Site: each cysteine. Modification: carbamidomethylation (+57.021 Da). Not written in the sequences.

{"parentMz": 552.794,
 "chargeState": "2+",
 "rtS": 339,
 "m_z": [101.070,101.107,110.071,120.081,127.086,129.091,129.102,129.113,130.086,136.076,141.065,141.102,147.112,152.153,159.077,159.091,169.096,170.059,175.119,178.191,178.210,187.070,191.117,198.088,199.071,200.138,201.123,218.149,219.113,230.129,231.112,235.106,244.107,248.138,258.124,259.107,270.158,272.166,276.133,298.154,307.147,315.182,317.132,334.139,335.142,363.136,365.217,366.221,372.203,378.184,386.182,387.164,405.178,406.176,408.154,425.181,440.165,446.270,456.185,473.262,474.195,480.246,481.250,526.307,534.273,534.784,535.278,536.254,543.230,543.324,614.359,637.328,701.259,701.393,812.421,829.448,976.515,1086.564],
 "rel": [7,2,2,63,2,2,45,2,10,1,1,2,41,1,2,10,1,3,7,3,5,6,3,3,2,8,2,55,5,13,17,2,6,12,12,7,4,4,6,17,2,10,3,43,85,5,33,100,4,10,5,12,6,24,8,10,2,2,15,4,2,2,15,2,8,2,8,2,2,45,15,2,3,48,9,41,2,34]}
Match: QFQSAPATVR
Conf.: high, 99%
Alternatives: none
Modifications: none; Chemical formula: C48H77N15O15; Theoretical neutral mass: 1103.5724 Da; Matched intensity: 30%; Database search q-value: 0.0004; Neutral mass: 1103.573 Da
Fragment ions: immonium F at 120.081, y7 at 701.393, y5 at 543.324, y8 at 829.448, y6 at 614.359, b2-18 at 258.124, b3-17 at 387.164, a2 at 248.138, y8-17 at 812.421, b2-17 at 259.107, y1 at 175.119, a1 at 101.070, b2 at 276.133, b3-18 at 386.182, y5^2+ at 272.166, y4 at 446.270, immonium R at 129.113, y9 at 976.515, b4-17 at 474.195, y9-17^2+ at 480.246

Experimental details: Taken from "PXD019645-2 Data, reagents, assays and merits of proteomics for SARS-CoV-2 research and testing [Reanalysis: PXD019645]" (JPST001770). Proteolytic enzyme: trypsin. Analysis was carried out on Orbitrap Fusion Lumos.